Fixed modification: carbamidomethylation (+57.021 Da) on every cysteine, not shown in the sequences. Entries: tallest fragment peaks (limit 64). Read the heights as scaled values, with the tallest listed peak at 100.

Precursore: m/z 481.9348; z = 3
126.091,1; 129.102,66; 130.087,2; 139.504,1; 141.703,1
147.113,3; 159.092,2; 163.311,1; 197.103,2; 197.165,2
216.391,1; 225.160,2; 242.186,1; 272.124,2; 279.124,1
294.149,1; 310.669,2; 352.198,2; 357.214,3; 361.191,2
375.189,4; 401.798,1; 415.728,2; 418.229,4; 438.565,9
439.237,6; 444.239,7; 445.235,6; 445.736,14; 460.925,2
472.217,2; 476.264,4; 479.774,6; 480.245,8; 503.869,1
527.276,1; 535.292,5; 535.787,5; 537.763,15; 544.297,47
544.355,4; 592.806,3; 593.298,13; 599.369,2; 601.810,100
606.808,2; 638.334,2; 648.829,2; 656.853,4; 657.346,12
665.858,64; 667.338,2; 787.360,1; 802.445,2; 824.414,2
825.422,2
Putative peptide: LKDEREEQRLK
Probability: 99%
Formula: C60H106N20O21; Intensity explained: 76%; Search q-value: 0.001; Protein's organism: Trichoplusia ni; Stretches of unproven order: Q8-R9
Interpreted peaks:
126.091,1 unknown; 129.102,66 y1-H2O; 130.087,2 y1-NH3; 139.504,1 unknown; 141.703,1 unknown
147.113,3 y1; 159.092,2 unknown; 163.311,1 unknown; 197.103,2 unknown; 197.165,2 unknown
216.391,1 unknown; 225.160,2 b2-NH3; 242.186,1 b2; 272.124,2 unknown; 279.124,1 unknown
294.149,1 unknown; 310.669,2 unknown; 352.198,2 unknown; 357.214,3 b3; 361.191,2 unknown
375.189,4 unknown; 401.798,1 unknown; 415.728,2 unknown; 418.229,4 unknown; 438.565,9 unknown
439.237,6 unknown; 444.239,7 y10^3+; 445.235,6 unknown; 445.736,14 unknown; 460.925,2 unknown
472.217,2 unknown; 476.264,4 precursor-NH3^3+; 479.774,6 y7^2+; 480.245,8 unknown; 503.869,1 unknown
527.276,1 unknown; 535.292,5 y8-H2O^2+; 535.787,5 y8-NH3^2+; 537.763,15 unknown; 544.297,47 y8^2+
544.355,4 y4; 592.806,3 b9^2+; 593.298,13 y9-NH3^2+; 599.369,2 unknown; 601.810,100 y9^2+
606.808,2 unknown; 638.334,2 unknown; 648.829,2 unknown; 656.853,4 y10-H2O^2+; 657.346,12 y10-NH3^2+
665.858,64 y10^2+; 667.338,2 unknown; 787.360,1 unknown; 802.445,2 y6; 824.414,2 unknown
825.422,2 unknown

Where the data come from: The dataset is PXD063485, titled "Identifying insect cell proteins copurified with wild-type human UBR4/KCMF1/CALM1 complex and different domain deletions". Taxonomy: Trichoplusia ni. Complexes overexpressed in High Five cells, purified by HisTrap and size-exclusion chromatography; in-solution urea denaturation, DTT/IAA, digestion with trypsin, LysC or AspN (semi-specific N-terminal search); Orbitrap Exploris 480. Recorded for this sample: strain: High Five cells; material: purified recombinant human UBR4/KCMF1/CALM1 complex with copurified insect proteins; extract: HisTrap affinity and size-exclusion purification. The enzyme used for digestion was trypsin. Run on Orbitrap Exploris 480, fragmented with HCD.